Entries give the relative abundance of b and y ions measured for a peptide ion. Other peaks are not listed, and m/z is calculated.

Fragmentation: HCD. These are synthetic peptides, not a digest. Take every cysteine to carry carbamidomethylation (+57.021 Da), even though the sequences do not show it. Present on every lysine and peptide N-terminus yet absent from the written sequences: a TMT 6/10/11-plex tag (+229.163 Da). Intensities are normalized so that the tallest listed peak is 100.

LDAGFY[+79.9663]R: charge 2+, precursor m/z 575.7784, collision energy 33
175.119	35	y1+
343.254	22	b1+
418.149	3	y2+
458.281	100	b2+
529.318	14	b3+
565.217	3	y3+
586.340	25	b4+
622.238	14	y4+
693.276	96	y5+
733.408	40	b5+
808.303	22	y6+
976.438	18	b6+

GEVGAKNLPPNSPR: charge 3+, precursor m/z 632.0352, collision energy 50
175.119	91	y1+
272.172	38	y2+
287.192	33	b1+
359.204	17	y3+
416.234	100	b2+
473.247	5	y4+
500.813	48	b6++
515.303	31	b3+
557.835	74	b7++
570.299	26	y5+
572.324	56	b4+
614.377	8	b8++
643.361	33	b5+
667.352	61	y6+
780.436	11	y7+
894.479	5	y8+

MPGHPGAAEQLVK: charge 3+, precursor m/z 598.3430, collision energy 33
326.676	22	b4++
361.211	27	b1+
375.202	4	b5++
376.276	58	y1+
403.713	37	b6++
439.231	46	b7++
474.750	42	b8++
475.344	64	y2+
515.285	17	b3+
539.271	45	b9++
571.343	62	y9++
588.428	46	y3+
603.300	60	b10++
652.344	100	b4+
659.842	24	b11++
709.377	6	b12++
716.487	31	y4+
716.909	8	y12++
845.529	23	y5+
877.455	3	b7+
916.567	18	y6+
948.492	2	b8+
987.604	6	y7+
1044.625	5	y8+
1141.678	3	y9+

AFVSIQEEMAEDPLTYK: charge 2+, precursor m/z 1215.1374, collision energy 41
301.207	84	b1+
376.276	51	y1+
448.276	100	b2+
539.339	35	y2+
547.344	66	b3+
634.376	71	b4+
640.387	32	y3+
747.460	18	b5+
753.471	7	y4+
850.524	63	y5+
875.519	14	b6+
965.551	6	y6+
1004.561	11	b7+
1133.604	14	b8+

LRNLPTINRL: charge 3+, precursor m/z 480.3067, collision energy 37
132.102	11	y1+
250.181	63	b2++
288.203	6	y2+
307.203	83	b3++
343.254	16	b1+
357.219	27	y6++
363.745	30	b4++
402.246	29	y3+
412.271	11	b5++
462.795	84	b6++
470.782	5	y8++
499.355	4	b2+
515.330	28	y4+
519.337	28	b7++
548.833	6	y9++
576.359	44	b8++
613.398	4	b3+
616.378	50	y5+
713.430	100	y6+
726.482	2	b4+
826.515	10	y7+
924.583	5	b6+
940.557	7	y8+
1037.667	1	b7+

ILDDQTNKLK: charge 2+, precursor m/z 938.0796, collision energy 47
343.254	100	b1+
376.276	56	y1+
456.338	28	b2+
489.360	26	y2+
571.365	51	b3+
595.387	3	y6++
686.392	63	b4+
814.451	18	b5+
846.618	5	y3+
915.498	5	b6+
960.661	5	y4+
1029.541	6	b7+
1061.708	4	y5+

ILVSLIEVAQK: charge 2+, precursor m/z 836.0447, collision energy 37
343.254	94	b1+
376.276	48	y1+
456.338	100	b2+
504.334	41	y2+
555.407	67	b3+
575.371	60	y3+
642.439	52	b4+
674.440	35	y4+
755.523	41	b5+
803.482	42	y5+
868.607	32	b6+
916.567	31	y6+
997.649	41	b7+
1029.651	16	y7+
1096.718	20	b8+
1116.683	42	y8+
1167.755	11	b9+
1215.751	23	y9+
1295.814	3	b10+
1328.835	26	y10+

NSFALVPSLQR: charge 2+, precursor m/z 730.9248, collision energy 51
175.119	63	y1+
303.178	8	y2+
344.213	50	b1+
416.262	5	y3+
431.245	74	b2+
503.294	3	y4+
578.314	97	b3+
600.346	11	y5+
649.351	100	b4+
699.415	2	y6+
762.435	26	b5+
812.499	1	y7+
861.503	2	b6+
883.536	1	y8+

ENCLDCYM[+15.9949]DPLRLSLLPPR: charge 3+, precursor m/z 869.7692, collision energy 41
175.119	20	y1+
272.172	6	y2+
359.213	14	b1+
369.224	29	y3+
473.256	8	b2+
476.309	3	y8++
482.309	5	y4+
532.851	1	y9++
581.377	100	y10++
595.393	4	y5+
633.286	15	b3+
682.425	11	y6+
746.370	8	b4+
795.509	13	y7+
861.397	26	b5+
1021.428	6	b6+
1161.747	3	y10+
1184.491	2	b7+

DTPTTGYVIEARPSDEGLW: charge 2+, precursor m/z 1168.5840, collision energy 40
205.097	5	y1+
318.181	1	y2+
345.197	100	b1+
446.245	44	b2+
543.298	1	b3+
644.345	9	b4+
745.393	8	b5+
767.409	4	b12++
802.414	16	b6+
803.357	7	y7+
859.452	2	b14++
916.965	19	b15++
959.458	4	y8+
965.478	22	b7+
981.486	2	b16++
1030.495	28	y9+
1064.546	13	b8+
1066.539	3	b18++
1177.630	7	b9+
1272.622	4	y11+
1306.673	5	b10+
1371.690	4	y12+
1377.710	2	b11+
1534.754	2	y13+
1591.775	5	y14+
1692.823	3	y15+
1793.870	1	y16+
1890.923	5	y17+
1991.971	2	y18+